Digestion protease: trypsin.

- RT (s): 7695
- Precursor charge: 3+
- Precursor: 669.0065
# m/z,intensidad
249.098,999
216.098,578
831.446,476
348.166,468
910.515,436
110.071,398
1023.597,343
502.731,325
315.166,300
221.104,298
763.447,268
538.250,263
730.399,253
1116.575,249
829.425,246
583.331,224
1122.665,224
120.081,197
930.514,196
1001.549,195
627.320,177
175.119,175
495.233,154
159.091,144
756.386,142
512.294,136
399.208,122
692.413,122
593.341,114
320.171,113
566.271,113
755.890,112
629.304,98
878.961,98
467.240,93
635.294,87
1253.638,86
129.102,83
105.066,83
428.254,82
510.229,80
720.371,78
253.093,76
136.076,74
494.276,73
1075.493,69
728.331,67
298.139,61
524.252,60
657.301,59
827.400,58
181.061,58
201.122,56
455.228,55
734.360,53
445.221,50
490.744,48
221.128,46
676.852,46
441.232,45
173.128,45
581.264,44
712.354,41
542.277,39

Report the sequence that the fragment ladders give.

The neutral mass of the precursor (m/z 669.0065, 3+) is 2003.998 Da.

y ions: C-terminus first, starting mass water plus a proton (19.018):
y1 175.119: +156.101 = R
y3 399.208: +224.089 = a mass that would fit H + S
y4 512.294: +113.086 = L/I
y5 583.331: +71.037 = A
y6 730.399: +147.068 = F
y7 831.446: +101.047 = T
y8 930.514: +99.068 = V
y9 1001.549: +71.035 = A
y10 1116.575: +115.026 = D
y11 1253.638: +137.063 = H
From the last y ion up to MH+: 751.37 = unidentified residues

Reading from the N-terminal end, the b series starts at a proton (1.007):
b2 249.098: +248.091 = a mass that would fit M(+15.99) + T
b3 348.166: +99.068 = V
b4 495.233: +147.067 = F
b5 566.271: +71.038 = A
b? 1075.493: +509.222 = unidentified residues

Joining the ladders at b 566.271 and y 1253.638: 186.10 = a mass that would fit S + V

Combined: [248.091]VFA[186.10]HDAVTFAL[224.089]R. These steps give only the mass of each gap. Mass does not tell L from I, so L stands for either.

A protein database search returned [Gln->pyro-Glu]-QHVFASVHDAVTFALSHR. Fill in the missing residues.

248.091 Da is [Gln->pyro-Glu]-QH, whose residues add up to 248.091.
186.10 Da is SV, whose residues add up to 186.100.
224.089 Da is SH, whose residues add up to 224.091.
Its calculated mass is 2003.997 Da, and the precursor gives 2003.998.

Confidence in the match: confident
Assignments: imm. H at 110.071, imm. F at 120.081, VT-CO internal at 173.128, y1 at 175.119, VT internal at 201.122, a2 at 221.104, b2 at 249.098, HD internal at 253.093, a3 at 320.171, b3 at 348.166, y3 at 399.208, b8(2+) at 445.221, a4 at 467.240, b4 at 495.233, b9(2+) at 502.731, y4 at 512.294, b10(2+) at 538.250, b5 at 566.271, y5 at 583.331, y11(2+) at 627.320, b12-H2O(2+) at 629.304, b6-H2O at 635.294, y12(2+) at 676.852, y13(2+) at 720.371, y6 at 730.399, b7-H2O at 734.360, y14(2+) at 755.890, y14(2+) iso1 at 756.386, y15(2+) at 829.425, y7 at 831.446, y16(2+) at 878.961, y8 at 930.514, y9 at 1001.549, b10 at 1075.493, y10 at 1116.575, y11 at 1253.638
Likely co-fragmented peptide: SQVLFAVVFTAR/2 at m/z 669.38, with b2 at 216.098, b3 at 315.166, y5 at 593.341, y6 at 692.413, y7 at 763.447, y8 at 910.515, y9 at 1023.597, y10 at 1122.665